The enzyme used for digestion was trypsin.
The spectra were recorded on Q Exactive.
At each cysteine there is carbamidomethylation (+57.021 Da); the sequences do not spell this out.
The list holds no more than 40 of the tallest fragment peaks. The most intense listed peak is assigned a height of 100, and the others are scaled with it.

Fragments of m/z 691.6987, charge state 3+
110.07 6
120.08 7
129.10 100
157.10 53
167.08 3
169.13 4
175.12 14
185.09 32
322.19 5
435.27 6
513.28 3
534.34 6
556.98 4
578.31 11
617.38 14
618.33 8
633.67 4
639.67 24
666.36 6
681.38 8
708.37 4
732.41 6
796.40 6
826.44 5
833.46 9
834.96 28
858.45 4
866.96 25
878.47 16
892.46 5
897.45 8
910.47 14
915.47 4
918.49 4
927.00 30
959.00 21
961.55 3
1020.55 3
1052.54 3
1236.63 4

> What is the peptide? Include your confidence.
1. GVPSPVREPEKTDM(+15.99)VIFR (confident)

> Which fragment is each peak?
129.10: a(2)
157.10: b(2)
185.09: internal PS
927.00: y(16)-CH4SO²⁺
834.96: y(14)-CH4SO²⁺
866.96: y(14)²⁺
639.67: y(16)³⁺
959.00: y(16)²⁺
878.47: y(15)-CH4SO²⁺
175.12: y(1)
617.38: y(5)-CH4SO
910.47: y(15)²⁺
833.46: y(7)-CH4SO
681.38: y(5)
897.45: y(7)
120.08: imm(F)
796.40: y(6)
435.27: y(3)
732.41: y(6)-CH4SO
534.34: y(4)
666.36: internal PSPVRE
322.19: y(2)
858.45: y(14)-NH3²⁺
708.37: internal PVREPE
513.28: y(8)²⁺
961.55: y(8)-CH4SO
167.08: internal PS-H2O